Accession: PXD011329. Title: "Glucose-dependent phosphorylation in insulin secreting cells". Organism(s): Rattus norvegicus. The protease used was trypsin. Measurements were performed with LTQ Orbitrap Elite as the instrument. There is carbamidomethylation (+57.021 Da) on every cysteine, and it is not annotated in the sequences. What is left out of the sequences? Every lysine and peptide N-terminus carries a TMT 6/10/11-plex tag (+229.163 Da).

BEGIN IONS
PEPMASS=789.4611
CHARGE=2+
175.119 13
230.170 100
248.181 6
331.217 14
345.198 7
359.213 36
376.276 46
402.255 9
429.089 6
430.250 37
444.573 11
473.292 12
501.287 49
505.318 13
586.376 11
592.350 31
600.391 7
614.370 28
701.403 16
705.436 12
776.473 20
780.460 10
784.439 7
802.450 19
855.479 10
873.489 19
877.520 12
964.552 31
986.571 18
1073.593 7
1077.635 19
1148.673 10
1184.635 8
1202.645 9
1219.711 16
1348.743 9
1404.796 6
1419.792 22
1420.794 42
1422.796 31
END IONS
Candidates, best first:
1. EAALSTALSEK [0.99]
Modified residues: only the fixed ones; Formula: C63[13C]8H122N14[15N]2O23; Calculated monoisotopic mass: 1576.9078 Da; Error: -0.1 ppm; Matched intensity: 79%; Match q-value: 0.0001; Measured neutral mass: 1576.908 Da; Residues whose order the peaks leave open: none
Fragment matches:
  230.170 cleaved tag
  331.217 a1
  359.213 b1
  376.276 y1
  402.255 a2
  430.250 b2
  473.292 a3
  501.287 b3
  505.318 y2
  586.376 a4
  592.350 y3
  614.370 b4
  701.403 b5
  705.436 y4
  776.473 y5
  780.460 precursor-H2O++
  784.439 b6-H2O
  802.450 b6
  855.479 b7-H2O
  873.489 b7
  877.520 y6
  964.552 y7
  986.571 b8
  1077.635 y8
  1148.673 y9
  1184.635 b10-H2O
  1202.645 b10
  1219.711 y10